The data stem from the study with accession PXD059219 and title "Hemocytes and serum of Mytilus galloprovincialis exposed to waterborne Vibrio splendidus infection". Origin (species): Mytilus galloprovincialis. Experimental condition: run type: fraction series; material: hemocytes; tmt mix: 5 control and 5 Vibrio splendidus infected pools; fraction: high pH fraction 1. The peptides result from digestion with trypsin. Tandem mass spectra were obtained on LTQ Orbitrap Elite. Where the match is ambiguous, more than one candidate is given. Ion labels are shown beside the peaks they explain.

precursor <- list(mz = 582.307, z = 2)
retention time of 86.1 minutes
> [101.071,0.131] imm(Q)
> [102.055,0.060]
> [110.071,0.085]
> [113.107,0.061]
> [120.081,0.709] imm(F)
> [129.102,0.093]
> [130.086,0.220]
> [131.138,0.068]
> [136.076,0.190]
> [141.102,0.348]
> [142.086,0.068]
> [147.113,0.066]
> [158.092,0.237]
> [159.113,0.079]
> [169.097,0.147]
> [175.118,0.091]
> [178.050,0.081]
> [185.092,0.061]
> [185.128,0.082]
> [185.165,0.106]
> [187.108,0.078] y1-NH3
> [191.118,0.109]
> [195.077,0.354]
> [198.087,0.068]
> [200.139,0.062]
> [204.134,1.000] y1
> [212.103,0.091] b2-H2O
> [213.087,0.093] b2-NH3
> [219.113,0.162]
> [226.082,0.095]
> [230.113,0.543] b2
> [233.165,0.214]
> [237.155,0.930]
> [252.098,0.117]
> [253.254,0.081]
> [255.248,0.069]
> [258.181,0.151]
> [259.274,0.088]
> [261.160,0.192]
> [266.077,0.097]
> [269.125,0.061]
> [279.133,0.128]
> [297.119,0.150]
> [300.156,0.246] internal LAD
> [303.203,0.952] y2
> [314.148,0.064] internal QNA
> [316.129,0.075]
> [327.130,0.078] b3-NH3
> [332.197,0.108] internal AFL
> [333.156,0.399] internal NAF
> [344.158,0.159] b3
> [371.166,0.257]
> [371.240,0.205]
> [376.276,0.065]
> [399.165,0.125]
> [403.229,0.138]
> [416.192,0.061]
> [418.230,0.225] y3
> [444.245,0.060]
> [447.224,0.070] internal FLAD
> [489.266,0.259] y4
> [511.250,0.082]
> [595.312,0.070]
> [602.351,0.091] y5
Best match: TQNAFLADVK[+57.0215]
Match confidence: tentative, 60%
Also possible: TQNAFLAD[+57.0215]VK, doubtful, 5%; anything else, doubtful, 35%
Too few site-determining ions to place the modification firmly.